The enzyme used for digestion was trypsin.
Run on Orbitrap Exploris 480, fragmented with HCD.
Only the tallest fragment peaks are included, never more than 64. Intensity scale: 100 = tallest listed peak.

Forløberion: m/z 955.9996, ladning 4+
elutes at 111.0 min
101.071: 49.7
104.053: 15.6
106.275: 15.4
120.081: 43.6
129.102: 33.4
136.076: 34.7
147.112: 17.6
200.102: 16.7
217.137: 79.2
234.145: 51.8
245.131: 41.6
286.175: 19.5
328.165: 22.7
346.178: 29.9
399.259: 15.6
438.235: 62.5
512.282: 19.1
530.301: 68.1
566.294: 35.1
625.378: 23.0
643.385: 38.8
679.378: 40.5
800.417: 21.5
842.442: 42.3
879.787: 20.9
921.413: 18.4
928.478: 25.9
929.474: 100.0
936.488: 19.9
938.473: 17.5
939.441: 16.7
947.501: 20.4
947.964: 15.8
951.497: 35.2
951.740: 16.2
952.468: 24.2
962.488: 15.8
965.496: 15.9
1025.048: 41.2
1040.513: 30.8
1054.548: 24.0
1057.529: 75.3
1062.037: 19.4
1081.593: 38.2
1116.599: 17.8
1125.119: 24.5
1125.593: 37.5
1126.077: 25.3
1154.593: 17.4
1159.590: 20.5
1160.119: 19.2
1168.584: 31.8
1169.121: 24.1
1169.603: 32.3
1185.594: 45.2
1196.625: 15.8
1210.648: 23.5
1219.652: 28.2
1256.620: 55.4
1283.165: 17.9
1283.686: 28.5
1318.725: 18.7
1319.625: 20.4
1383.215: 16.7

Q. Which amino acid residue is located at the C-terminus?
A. K = lysine.

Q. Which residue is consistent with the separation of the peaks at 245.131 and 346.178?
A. Gap: 101.047 | Match: threonine (T) | Residue mass: 101.048

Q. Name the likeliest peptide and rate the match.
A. MITLAIPVNKPGRFESFFLSSTQAQQSYLQGFSK (prob. 99%)

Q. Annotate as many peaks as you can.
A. imm. Q 101.07; imm. M 104.05; imm. F 120.08; y1-H2O 129.10; imm. Y 136.08; y1 147.11; internal QA 200.10; a2 217.14; y2 234.15; b2 245.13; internal TLA 286.18; b3-H2O 328.17; b3 346.18; internal ITLA 399.26; y4 438.24; b5-H2O 512.28; b5 530.30; y5 566.29; b6-H2O 625.38; b6 643.39; y6 679.38; y7 842.44; y8 929.47; precursor-H2O++++ 951.50; precursor-NH3++++ 951.74; b18++ 1025.05; y9-NH3 1040.51; y9 1057.53; b19++ 1081.59; b20-NH3++ 1116.60; b20++ 1125.12; b21-NH3++ 1160.12; y10 1185.59; b32+++ 1196.63; b22-NH3++ 1210.65; y11 1256.62; b23++ 1283.17

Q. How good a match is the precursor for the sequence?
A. Error in ppm: +0.9 (calculated m/z 955.9987).